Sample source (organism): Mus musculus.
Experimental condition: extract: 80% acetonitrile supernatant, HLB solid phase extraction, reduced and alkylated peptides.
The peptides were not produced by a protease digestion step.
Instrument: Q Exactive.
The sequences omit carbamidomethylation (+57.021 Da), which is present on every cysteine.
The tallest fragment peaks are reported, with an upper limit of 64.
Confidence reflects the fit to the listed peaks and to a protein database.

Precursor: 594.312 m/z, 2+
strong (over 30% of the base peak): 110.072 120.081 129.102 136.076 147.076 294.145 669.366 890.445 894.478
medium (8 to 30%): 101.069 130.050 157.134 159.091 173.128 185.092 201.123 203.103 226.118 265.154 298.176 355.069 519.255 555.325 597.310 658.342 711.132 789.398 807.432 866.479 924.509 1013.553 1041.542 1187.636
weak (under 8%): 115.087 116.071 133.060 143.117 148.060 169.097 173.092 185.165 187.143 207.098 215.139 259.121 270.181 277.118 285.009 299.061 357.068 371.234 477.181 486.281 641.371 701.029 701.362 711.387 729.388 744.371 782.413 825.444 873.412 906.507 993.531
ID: [+42.0106]-AALTRNPQFQ
Match probability: 0.99
Other contenders: none
Mods: acetylation on the N-terminus | Elemental formula: C52H82N16O16 | Intensity explained: 52% | Bond coverage: 7 of 9 | Precursor neutral mass: 1186.609 Da | Residues whose order the peaks leave open: A1-A2, P7-Q8
Ion assignments: 147.08 -> y1 | 294.15 -> y2 | 519.26 -> y4 | 789.40 -> y6 | 890.45 -> y7 | 185.09 -> b2 | 298.18 -> b3 | 555.33 -> b5 | 669.37 -> b6 | 894.48 -> b8 | 1041.54 -> b9 | 130.05 -> y1-NH3 | 277.12 -> y2-NH3 | 873.41 -> y7-NH3 | 270.18 -> a3 | 641.37 -> a6 | 866.48 -> a8 | 1013.55 -> a9 | 187.14 -> int. LT-CO | 215.14 -> int. LT | 226.12 -> int. PQ | 101.07 -> imm(Q) | 120.08 -> imm(F)